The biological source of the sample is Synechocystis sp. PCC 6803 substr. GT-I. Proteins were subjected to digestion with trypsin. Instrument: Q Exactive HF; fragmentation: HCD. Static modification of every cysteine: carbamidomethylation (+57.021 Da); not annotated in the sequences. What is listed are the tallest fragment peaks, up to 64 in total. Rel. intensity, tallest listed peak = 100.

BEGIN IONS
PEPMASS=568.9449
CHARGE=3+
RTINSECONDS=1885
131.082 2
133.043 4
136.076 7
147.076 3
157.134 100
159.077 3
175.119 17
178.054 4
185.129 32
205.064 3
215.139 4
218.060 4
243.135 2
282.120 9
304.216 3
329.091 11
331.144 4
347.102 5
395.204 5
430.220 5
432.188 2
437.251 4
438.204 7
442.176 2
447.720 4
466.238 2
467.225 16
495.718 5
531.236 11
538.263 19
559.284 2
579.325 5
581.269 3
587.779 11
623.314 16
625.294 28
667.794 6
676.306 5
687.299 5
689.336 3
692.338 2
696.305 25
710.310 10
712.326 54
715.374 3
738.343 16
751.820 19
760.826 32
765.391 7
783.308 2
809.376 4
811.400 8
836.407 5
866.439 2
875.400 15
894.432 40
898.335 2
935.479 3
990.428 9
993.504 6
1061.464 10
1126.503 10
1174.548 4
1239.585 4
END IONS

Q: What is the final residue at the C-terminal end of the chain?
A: Arginine, symbol R.

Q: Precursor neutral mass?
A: 1703.813 Da = 3 × (m/z − 1.00728).

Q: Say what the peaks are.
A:
* 175.119 = y1 +R
* 467.225 = y3 +YE
* 538.263 = y4 +A
* 625.294 = y5 +S
* 712.326 = y6 +S
* 811.400 = y7 +V
* 1126.503 = y10 +GEE
* 1239.585 = y11 +L
* 185.129 = b2 +AL
* 466.238 = b5 +GSH
* 579.325 = b6 +L
* 765.391 = b8 +GE
* 894.432 = b9 +E
* 447.720 = b9²⁺
* 993.504 = b10 +V
* 692.338 = b14-H2O²⁺
* 157.134 = a2
* 866.439 = a9
* 131.082 = internal-SA-CO
* 159.077 = internal-SA
* 282.120 = internal-GSH
* 395.204 = internal-LGSH
* 136.076 = imm(Y)

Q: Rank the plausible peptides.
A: ALGSHLGEEVSSAYER (confidence 0.99)

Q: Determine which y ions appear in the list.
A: y1, y3, y4, y5, y6, y7, y10 and y11.

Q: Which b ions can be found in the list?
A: b2, b5, b6, b8, b9 and b10.